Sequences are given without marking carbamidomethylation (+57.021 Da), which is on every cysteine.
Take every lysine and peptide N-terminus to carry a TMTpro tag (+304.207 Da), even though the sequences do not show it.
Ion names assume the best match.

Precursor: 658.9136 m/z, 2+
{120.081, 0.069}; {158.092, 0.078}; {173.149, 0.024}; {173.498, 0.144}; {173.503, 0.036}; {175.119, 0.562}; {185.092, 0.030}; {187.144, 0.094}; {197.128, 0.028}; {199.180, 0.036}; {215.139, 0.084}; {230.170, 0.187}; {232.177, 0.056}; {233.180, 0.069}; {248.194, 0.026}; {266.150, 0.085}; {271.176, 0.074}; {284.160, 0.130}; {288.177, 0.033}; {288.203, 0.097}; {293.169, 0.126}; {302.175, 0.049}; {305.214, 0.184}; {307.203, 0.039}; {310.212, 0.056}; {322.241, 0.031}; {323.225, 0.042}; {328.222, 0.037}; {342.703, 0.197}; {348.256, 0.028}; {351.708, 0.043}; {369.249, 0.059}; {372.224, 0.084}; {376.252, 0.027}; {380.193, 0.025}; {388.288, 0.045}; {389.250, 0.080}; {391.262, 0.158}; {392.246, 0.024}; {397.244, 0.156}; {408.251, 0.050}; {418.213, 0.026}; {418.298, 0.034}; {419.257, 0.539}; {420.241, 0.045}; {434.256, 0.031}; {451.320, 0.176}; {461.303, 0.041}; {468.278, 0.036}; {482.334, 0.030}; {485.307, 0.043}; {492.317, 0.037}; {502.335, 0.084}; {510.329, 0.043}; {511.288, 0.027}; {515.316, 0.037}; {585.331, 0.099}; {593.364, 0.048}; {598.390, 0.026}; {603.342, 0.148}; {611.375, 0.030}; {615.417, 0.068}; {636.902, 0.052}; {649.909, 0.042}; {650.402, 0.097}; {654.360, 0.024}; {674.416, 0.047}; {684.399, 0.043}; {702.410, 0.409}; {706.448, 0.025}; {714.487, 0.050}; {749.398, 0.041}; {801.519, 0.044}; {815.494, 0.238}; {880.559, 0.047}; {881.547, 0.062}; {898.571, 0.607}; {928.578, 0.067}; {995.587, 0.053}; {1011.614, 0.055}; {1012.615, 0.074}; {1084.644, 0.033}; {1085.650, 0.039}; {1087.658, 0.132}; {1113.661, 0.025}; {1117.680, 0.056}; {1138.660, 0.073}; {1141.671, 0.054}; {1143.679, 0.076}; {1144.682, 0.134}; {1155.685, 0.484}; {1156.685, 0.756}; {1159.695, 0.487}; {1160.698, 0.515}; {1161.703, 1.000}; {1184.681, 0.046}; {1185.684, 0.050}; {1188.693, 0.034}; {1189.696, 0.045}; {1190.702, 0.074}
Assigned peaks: 158.092 [y1-NH3]; 175.119 [y1]; 266.150 [int(PSV-H2O)]; 271.176 [y2-NH3]; 284.160 [int(PSV)]; 288.203 [y2]; 305.214 [whole tag]; 310.212 [int(LLT-H2O)]; 328.222 [int(LLT)]; 372.224 [y3-NH3]; 389.250 [y3]; 391.262 [a1]; 397.244 [int(PSVL)]; 419.257 [b1]; 485.307 [y4-NH3]; 502.335 [y4]; 510.329 [int(PSVLL)]; 585.331 [b3-H2O]; 598.390 [y5-NH3]; 603.342 [b3]; 611.375 [int(PSVLLT)]; 615.417 [y5]; 649.909 [parent-H2O++]; 650.402 [parent-NH3++]; 674.416 [a4]; 684.399 [b4-H2O]; 702.410 [b4]; 714.487 [y6]; 801.519 [y7]; 815.494 [b5]; 880.559 [y8-H2O]; 881.547 [y8-NH3]; 898.571 [y8]; 928.578 [b6]; 1011.614 [b7-H2O]
Sequence: NPSVLLTLR [secure]
Elemental formula: C53[13C]7H106N14[15N]2O16
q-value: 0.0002
Protein: Xaa-Pro dipeptidase (Pepd, Q5I0D7)
Species: Rattus norvegicus
Neutral mass: 1315.813 Da
Order taken from the database: none

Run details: The sample under study is from Rattus norvegicus. Sample details: material: whole brain. Digest: trypsin. The measurements used Orbitrap Fusion as the mass spectrometer and HCD for fragmentation.